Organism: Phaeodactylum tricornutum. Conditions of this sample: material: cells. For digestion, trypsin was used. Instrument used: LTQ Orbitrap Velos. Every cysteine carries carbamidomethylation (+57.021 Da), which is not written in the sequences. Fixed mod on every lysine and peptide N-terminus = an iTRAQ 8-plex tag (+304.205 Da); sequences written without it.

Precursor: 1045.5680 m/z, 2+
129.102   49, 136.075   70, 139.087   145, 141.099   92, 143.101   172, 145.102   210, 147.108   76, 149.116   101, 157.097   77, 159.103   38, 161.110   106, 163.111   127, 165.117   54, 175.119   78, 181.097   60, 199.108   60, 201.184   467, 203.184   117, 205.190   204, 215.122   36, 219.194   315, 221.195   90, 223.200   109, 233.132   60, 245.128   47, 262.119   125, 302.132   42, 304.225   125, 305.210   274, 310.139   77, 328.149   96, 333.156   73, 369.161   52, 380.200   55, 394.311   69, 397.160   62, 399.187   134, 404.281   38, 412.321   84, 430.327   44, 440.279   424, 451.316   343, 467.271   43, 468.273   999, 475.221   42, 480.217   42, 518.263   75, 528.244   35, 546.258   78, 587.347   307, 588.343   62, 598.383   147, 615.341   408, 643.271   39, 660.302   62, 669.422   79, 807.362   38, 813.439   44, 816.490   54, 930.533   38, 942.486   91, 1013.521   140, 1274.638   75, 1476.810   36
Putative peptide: YFPTQ[+0.9840]AFNFAFK
How sure: 0.99
Also possible: nothing close
Calculated monoisotopic mass: 2089.1134 Da | Error: +3.8 ppm | Intensity explained: 54% | Bonds covered: 10 of 11 | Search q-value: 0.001 | Source protein: ADP/ATP translocase (PTTT1_LOCUS19544, A0A8J9X2W8) | Location: 82-93 | Protein's organism: Phaeodactylum tricornutum | Neutral mass: 2089.121 Da | Order taken from the database: P3-T4
Explained peaks:
129.102   49 unassigned, 136.075   70 imm(Y), 139.087   145 unassigned, 141.099   92 unassigned, 143.101   172 unassigned, 145.102   210 unassigned, 147.108   76 unassigned, 149.116   101 unassigned, 157.097   77 unassigned, 159.103   38 unassigned, 161.110   106 unassigned, 163.111   127 unassigned, 165.117   54 unassigned, 175.119   78 unassigned, 181.097   60 int PT-18, 199.108   60 int PT, 201.184   467 unassigned, 203.184   117 unassigned, 205.190   204 unassigned, 215.122   36 unassigned, 219.194   315 unassigned, 221.195   90 unassigned, 223.200   109 unassigned, 233.132   60 unassigned, 245.128   47 int FP, 262.119   125 int FN, 302.132   42 int TQ[+0.9840]A, 304.225   125 unassigned, 305.210   274 tag ion, 310.139   77 int PTQ[+0.9840]-18, 328.149   96 int PTQ[+0.9840], 333.156   73 int AFN, 369.161   52 unassigned, 380.200   55 unassigned, 394.311   69 unassigned, 397.160   62 unassigned, 399.187   134 int PTQ[+0.9840]A, 404.281   38 unassigned, 412.321   84 unassigned, 430.327   44 unassigned, 440.279   424 a1, 451.316   343 y1, 467.271   43 unassigned, 468.273   999 b1, 475.221   42 unassigned, 480.217   42 unassigned, 518.263   75 unassigned, 528.244   35 unassigned, 546.258   78 int PTQ[+0.9840]AF, 587.347   307 a2, 588.343   62 unassigned, 598.383   147 y2, 615.341   408 b2, 643.271   39 unassigned, 660.302   62 unassigned, 669.422   79 y3, 807.362   38 unassigned, 813.439   44 b4, 816.490   54 y4, 930.533   38 y5, 942.486   91 b5, 1013.521   140 b6, 1274.638   75 b8, 1476.810   36 unassigned